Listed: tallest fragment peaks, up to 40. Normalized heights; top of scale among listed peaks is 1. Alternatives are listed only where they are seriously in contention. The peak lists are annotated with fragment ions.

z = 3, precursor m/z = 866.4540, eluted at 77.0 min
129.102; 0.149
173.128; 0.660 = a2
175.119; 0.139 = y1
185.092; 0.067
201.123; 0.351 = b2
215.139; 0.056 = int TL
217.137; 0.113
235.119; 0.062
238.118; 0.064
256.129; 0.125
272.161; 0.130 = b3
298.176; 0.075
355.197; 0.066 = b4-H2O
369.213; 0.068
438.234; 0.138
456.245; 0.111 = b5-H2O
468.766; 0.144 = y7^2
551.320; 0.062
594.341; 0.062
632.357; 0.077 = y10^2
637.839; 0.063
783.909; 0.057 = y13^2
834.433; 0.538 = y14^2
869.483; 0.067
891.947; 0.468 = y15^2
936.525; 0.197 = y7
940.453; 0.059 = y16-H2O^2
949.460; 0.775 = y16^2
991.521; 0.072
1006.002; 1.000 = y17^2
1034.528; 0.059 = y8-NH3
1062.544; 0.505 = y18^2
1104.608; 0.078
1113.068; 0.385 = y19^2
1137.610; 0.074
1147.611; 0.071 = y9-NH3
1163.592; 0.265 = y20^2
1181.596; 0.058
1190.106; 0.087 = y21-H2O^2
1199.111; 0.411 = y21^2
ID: SIATTLIDDTSSEVLDELYRVTR
Estimated confidence: 99%
Formula: C111H185N29O42; Calculated monoisotopic mass: 2596.3232 Da; Precursor mass error: +6.5 ppm; Source protein: Tumor necrosis factor alpha-induced protein 8 (TNFAIP8, O95379); Position in protein: 37-59; Neutral mass: 2596.340 Da; Residues whose order the peaks leave open: S1-I2, S11-E13, V14-D16, E17-T22

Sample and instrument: This sample is of Homo sapiens origin. Experimental condition: clinical group: histologically normal; time: adult; material: natural killer cells; extract: basic reversed-phase peptide fractionation; method: basic reversed-phase fractionation, LTQ Orbitrap Elite; fraction: 17. Proteins were proteolysed with trypsin. Tandem mass spectra were obtained by HCD.